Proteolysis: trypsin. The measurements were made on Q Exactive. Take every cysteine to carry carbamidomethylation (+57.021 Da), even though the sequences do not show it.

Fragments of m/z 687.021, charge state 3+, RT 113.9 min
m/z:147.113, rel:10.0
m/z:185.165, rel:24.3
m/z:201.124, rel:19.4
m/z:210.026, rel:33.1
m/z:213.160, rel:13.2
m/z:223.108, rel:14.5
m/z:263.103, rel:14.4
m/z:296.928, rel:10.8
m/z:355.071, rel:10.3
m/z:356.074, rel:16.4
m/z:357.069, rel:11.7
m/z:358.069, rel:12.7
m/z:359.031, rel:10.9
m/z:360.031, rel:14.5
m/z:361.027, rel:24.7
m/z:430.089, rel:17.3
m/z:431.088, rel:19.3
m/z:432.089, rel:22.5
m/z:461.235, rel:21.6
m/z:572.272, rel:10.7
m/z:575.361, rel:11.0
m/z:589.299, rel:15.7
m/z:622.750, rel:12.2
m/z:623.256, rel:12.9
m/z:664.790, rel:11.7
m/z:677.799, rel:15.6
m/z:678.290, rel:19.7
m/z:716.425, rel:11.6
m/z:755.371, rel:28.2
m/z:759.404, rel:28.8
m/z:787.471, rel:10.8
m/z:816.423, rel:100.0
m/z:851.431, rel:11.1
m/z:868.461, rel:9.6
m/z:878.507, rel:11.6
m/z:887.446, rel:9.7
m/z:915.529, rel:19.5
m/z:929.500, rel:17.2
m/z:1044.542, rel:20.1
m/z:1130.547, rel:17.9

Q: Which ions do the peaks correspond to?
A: 147.113 (y1) | 461.235 (y5) | 589.299 (y6) | 759.404 (y8) | 816.423 (y9) | 929.500 (y10) | 1044.542 (y11) | 213.160 (b2) | 755.371 (b8) | 868.461 (b9) | 1130.547 (b11) | 572.272 (y6-NH3) | 851.431 (b9-NH3) | 185.165 (a2) | 263.103 (internal-FD)

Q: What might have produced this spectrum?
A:
1) LVAGNANDLFDIGGLQGGAEK, 99%

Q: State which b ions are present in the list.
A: b2, b8, b9 and b11.

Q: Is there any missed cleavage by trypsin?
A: Zero.

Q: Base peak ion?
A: It is y9 at m/z 816.423: the last 9 residues (GGLQGGAEK), charge 1+.